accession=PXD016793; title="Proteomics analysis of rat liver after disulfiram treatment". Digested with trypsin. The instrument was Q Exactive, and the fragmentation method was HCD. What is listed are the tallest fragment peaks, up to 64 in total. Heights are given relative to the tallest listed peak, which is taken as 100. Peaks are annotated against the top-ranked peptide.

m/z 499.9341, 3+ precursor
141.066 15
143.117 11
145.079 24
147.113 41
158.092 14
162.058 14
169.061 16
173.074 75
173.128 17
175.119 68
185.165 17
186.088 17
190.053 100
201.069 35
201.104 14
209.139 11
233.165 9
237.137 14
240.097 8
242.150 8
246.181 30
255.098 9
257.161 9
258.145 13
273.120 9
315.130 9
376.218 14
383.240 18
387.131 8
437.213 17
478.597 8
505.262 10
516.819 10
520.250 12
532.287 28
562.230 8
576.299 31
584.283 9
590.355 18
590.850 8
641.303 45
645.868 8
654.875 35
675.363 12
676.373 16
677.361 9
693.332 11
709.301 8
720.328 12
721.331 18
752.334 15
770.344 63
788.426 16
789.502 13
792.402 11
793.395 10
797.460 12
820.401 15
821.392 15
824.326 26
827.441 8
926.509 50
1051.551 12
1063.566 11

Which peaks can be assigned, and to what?
147.113 (y_1) | 246.181 (y_2) | 383.240 (y_3) | 789.502 (y_7) | 516.819 (y_9^2) | 590.355 (y_10^2) | 654.875 (y_11^2) | 190.053 (b_1) | 709.301 (b_5) | 645.868 (y_11-H2O^2) | 255.098 (b_2-CH4SO) | 1051.551 (b_9-CH4SO) | 162.058 (a_1) | 520.250 (internal EFSR)

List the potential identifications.
(ac)-M(ox)EFSRPPLVHVK
Confidence in the match: 99%

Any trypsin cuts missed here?
None were missed.

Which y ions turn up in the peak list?
y1, y2, y3, y7, y9, y10 and y11.

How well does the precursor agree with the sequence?
Compared with the calculated m/z (499.9343), the error amounts to -0.3 ppm.

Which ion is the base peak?
Assignment for m/z 190.053: b_1, i.e. the first residue (M), charge 1+.